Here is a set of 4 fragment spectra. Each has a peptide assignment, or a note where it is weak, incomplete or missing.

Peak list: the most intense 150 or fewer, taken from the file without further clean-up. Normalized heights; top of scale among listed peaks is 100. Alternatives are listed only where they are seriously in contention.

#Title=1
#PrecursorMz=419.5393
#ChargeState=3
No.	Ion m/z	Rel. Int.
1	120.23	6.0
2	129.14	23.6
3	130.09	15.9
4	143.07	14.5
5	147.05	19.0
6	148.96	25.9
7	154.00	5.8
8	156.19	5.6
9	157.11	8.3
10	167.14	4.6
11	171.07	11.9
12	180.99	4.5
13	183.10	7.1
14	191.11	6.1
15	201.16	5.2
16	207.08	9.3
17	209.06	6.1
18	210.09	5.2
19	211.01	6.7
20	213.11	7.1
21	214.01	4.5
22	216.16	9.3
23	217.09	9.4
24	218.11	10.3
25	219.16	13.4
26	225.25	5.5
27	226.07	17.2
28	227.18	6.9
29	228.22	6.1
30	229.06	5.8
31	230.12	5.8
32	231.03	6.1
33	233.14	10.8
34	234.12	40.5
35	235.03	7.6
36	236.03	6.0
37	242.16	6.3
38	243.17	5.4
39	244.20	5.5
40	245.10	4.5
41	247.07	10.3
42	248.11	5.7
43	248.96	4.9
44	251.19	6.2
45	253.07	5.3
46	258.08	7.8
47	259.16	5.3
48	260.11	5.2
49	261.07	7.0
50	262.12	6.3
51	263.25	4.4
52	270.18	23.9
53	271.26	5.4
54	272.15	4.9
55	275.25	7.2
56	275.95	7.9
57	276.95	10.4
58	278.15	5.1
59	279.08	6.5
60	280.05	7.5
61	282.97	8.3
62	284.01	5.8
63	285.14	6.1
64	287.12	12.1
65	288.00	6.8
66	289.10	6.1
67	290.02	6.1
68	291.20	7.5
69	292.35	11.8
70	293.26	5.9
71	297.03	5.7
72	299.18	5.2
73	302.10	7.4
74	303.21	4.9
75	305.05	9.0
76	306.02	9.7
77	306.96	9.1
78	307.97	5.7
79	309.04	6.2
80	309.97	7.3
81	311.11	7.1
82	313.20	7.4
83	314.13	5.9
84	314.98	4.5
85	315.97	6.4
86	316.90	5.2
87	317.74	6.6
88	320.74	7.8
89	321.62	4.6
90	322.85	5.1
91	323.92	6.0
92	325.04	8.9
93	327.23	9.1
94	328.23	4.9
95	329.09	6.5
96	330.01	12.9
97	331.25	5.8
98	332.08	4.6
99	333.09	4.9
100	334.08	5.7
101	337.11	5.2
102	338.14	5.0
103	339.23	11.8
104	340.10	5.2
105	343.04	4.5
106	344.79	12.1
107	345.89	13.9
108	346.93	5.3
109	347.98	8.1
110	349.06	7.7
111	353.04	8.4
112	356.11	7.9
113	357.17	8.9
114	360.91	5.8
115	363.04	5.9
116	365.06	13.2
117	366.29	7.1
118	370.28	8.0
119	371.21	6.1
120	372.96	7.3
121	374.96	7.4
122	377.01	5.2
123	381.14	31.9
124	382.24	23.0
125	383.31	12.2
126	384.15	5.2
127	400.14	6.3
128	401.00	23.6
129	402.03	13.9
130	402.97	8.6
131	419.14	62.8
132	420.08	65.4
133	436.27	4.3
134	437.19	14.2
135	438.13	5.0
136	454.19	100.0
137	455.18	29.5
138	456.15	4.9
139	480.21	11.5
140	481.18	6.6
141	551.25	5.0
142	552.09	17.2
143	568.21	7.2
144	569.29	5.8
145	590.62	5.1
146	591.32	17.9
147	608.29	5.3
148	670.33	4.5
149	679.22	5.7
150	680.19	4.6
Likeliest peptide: RIS[+79.9663]DPQVFSK
Probability: 99%
Competing matches: none close
Calculated monoisotopic mass: 1255.5962 Da | Bond coverage: 8 of 9 | Protein match: Filamin A-interacting protein 1-like (Filip1l, Q6P6L0) | Taxon: Mus musculus | Residues the ladder does not order: R1-I2
Annotated peaks: b4-H3PO4+ at 454.19; y2+ at 234.12; y3+ at 381.14; b4-H3PO4+ isotope at 455.18; b2+ at 270.18; a1+ or y1-H2O+ at 129.14; y1+ at 147.05; b4+ at 552.09; b3+ at 437.19; b3++ at 219.16; b3-H3PO4+ at 339.23; y4+ at 480.21; y2-NH3+ at 217.09; b5++ at 325.04; y5+ at 608.29; b3+ isotope at 438.13

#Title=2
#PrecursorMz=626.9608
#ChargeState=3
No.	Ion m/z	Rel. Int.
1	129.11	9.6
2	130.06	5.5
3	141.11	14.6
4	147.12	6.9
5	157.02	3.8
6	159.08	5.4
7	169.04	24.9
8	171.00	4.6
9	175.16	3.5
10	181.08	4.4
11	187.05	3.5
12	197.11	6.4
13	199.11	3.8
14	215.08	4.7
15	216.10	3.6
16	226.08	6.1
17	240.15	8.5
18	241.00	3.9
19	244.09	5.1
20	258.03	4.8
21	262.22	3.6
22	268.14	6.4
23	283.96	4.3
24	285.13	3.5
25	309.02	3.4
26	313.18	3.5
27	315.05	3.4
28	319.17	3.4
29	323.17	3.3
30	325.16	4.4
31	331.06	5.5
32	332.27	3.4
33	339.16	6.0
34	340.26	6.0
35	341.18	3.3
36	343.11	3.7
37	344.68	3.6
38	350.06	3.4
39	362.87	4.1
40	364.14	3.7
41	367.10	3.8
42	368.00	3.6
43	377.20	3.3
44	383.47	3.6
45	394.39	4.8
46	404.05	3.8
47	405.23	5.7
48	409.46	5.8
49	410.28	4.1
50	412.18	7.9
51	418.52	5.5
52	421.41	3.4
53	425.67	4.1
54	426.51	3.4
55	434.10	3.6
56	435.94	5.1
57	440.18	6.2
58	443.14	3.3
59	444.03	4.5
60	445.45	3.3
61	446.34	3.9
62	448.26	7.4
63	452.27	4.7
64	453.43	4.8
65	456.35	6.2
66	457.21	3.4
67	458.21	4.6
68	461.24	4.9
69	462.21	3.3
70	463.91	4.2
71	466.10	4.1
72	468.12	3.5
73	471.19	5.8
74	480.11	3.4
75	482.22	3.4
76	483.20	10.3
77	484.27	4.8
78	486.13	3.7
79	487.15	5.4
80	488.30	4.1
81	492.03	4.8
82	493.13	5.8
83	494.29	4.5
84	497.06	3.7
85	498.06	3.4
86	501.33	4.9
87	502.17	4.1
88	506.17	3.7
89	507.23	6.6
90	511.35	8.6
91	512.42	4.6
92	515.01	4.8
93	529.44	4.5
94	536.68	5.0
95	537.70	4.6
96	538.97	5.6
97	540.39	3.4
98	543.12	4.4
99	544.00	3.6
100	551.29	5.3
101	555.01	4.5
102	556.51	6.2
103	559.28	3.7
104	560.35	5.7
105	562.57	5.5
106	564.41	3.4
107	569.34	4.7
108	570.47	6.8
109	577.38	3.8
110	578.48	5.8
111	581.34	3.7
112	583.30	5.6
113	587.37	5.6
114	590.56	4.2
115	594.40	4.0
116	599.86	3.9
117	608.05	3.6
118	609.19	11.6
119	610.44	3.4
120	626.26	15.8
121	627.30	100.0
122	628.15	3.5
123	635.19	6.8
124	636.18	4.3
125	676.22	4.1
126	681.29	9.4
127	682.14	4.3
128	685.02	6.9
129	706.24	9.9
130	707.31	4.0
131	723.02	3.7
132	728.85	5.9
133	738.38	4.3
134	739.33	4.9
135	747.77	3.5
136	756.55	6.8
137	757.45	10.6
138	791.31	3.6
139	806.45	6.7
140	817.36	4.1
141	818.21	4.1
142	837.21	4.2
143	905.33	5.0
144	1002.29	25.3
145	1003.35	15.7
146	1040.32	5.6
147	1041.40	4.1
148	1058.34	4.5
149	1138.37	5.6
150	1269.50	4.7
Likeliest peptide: APVGSVVS[+79.9663]VPSHSSASSDK via the M+1 peak
Probability: 98%
Competing matches: none close
Calculated monoisotopic mass: 1876.8568 Da | Bond coverage: 12 of 18 | Protein match: Arf-GAP domain and FG repeat-containing protein 1 (Agfg1, Q8K2K6) | Taxon: Mus musculus | Residues the ladder does not order: A1-P2, V7-S8, S11-H12, A15-S17
Annotated peaks: y10+ at 1002.29; b2+ at 169.04; y10+ isotope at 1003.35; a2+ at 141.11; y1-H2O+ at 129.11; y7+ at 681.29; b6+ at 511.35; a3+ at 240.15; b5+ at 412.18; y1+ at 147.12; y5+ at 507.23; b3+ at 268.14; y11++ at 551.29; y2-H2O+ at 244.09; y9+ at 905.33; y9++ at 453.43; b4+ at 325.16; y7+ isotope at 682.14; y2+ at 262.22

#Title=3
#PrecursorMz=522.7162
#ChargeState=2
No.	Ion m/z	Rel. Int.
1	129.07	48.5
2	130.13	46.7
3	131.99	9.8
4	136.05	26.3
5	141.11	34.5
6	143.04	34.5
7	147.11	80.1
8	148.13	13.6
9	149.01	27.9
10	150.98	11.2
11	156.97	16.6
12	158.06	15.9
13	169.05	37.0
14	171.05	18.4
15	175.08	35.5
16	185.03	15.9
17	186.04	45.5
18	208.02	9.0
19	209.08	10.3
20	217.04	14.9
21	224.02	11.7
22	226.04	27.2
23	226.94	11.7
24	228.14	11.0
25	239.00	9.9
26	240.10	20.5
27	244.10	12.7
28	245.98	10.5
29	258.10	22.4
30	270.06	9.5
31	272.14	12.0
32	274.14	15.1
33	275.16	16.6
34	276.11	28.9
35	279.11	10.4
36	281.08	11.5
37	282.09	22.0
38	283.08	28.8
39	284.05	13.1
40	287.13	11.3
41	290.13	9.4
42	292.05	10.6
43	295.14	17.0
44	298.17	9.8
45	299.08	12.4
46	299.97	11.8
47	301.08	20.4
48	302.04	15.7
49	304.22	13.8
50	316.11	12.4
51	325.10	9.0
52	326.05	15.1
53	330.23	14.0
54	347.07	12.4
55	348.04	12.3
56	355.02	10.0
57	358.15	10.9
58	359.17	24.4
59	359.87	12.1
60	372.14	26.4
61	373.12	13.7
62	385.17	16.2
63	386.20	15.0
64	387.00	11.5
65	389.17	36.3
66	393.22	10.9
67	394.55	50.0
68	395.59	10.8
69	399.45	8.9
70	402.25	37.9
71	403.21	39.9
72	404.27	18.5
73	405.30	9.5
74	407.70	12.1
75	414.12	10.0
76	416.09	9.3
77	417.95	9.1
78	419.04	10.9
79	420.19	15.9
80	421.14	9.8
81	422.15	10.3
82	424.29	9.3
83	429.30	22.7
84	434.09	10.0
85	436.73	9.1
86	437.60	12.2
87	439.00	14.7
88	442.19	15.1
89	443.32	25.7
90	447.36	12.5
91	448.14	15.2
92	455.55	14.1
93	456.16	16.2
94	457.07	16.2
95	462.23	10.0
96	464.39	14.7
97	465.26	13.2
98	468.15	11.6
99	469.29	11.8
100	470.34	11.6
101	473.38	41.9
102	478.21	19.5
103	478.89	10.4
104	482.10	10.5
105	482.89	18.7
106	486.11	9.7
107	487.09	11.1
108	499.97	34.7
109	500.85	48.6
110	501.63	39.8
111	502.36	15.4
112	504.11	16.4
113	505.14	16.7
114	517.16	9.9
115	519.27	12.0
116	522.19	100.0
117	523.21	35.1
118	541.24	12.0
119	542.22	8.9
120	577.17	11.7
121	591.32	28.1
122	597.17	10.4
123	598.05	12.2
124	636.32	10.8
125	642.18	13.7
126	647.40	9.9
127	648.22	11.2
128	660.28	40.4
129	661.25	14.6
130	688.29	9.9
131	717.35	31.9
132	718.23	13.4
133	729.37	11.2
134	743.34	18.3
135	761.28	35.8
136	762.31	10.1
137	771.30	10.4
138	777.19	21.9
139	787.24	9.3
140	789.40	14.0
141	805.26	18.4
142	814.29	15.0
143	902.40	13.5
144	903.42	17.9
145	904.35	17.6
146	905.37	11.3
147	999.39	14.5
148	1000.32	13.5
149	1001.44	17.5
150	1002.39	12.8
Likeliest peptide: ANTS[+79.9663]SDLEK
Probability: 60%
Competing matches: ANT[+79.9663]SSDLEK, 35%
Protein match: E3 SUMO-protein ligase RanBP2 (Ranbp2, Q9ERU9) | Taxon: Mus musculus
Annotated peaks, assuming the first: y1+ at 147.11; y1-H2O+ at 129.07; b2+ at 186.04; precursor-H3PO4++ at 473.38; y6-H3PO4+ at 660.28; b2-NH3+ at 169.05; y3+ at 389.17; y7-H3PO4+ at 761.28; y2+ at 276.11; y5+ at 591.32; y6-H3PO4+ isotope at 661.25; b3+ at 287.13; y7-H3PO4+ isotope at 762.31; b3-NH3+ at 270.06

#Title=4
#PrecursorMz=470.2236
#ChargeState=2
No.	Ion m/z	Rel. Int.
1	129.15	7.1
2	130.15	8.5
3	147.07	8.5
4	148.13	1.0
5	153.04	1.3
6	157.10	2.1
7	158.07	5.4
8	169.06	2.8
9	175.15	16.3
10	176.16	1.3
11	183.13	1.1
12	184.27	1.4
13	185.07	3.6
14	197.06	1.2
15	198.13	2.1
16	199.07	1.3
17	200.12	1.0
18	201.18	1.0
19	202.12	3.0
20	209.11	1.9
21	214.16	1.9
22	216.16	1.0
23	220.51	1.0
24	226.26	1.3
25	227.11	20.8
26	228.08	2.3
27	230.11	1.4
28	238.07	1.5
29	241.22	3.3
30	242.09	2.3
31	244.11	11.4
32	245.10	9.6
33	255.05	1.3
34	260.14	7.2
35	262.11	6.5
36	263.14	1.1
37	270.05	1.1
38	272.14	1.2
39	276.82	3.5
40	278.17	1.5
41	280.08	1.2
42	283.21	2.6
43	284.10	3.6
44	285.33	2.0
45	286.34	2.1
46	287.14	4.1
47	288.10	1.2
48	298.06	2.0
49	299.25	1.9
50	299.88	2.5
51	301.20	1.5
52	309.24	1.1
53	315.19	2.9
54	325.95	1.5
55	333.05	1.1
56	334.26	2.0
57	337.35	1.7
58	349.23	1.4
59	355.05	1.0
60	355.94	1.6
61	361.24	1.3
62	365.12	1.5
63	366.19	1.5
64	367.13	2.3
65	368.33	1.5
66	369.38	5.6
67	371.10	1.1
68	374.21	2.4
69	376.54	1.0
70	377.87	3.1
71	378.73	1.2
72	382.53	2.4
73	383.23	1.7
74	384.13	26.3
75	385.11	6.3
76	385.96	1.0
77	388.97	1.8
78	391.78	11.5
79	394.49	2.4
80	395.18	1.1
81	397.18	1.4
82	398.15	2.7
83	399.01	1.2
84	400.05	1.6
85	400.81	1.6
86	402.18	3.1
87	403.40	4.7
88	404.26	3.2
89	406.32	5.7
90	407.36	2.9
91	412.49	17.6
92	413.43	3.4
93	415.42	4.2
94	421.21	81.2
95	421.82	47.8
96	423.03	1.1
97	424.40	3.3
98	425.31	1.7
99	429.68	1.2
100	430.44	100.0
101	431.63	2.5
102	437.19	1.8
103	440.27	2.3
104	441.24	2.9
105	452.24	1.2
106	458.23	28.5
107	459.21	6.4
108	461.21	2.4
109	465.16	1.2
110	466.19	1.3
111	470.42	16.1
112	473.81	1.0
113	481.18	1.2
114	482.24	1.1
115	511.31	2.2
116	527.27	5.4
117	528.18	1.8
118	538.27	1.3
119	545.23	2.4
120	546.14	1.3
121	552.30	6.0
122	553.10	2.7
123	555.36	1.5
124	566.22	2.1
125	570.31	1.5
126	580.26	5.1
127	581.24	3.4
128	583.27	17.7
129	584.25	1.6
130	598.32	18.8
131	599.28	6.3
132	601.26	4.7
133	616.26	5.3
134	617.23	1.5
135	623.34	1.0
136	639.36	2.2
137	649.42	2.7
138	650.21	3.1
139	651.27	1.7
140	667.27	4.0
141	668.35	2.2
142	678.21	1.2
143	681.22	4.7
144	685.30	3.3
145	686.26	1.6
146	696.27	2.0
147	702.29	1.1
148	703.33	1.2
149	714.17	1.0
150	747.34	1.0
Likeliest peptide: SRAS[+79.9663]PVSR
Probability: 98%
Competing matches: none close
Calculated monoisotopic mass: 938.4335 Da | Bond coverage: 5 of 7 | Protein match: Serine/arginine repetitive matrix protein 2 (Srrm2, Q8BTI8) | Taxon: Mus musculus | Residues the ladder does not order: S1-R2, P5-V6
Annotated peaks: precursor-H3PO4++ at 421.21; y4+ at 458.23; b4-H3PO4+ at 384.13; b2-NH3+ at 227.11; y6-H3PO4+ at 598.32; y1+ at 175.15; b2+ at 244.11; y2+ at 262.11; y4+ isotope at 459.21; b4-H3PO4+ isotope at 385.11; y6-H3PO4+ isotope at 599.28; y5-H3PO4+ at 527.27; b6-H3PO4+ at 580.26; a3+ at 287.14; b7-H3PO4+ at 667.27; b3+ at 315.19; y4-H2O+ at 440.27; b7-H3PO4+ isotope at 668.35; b3-NH3+ at 298.06; y5-H3PO4+ isotope at 528.18

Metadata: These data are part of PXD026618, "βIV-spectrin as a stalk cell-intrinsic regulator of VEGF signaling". The sample analysed here came from Mus musculus. The spectra were recorded on Orbitrap Fusion Lumos. The fragment scans are low resolution (about ±0.5 m/z).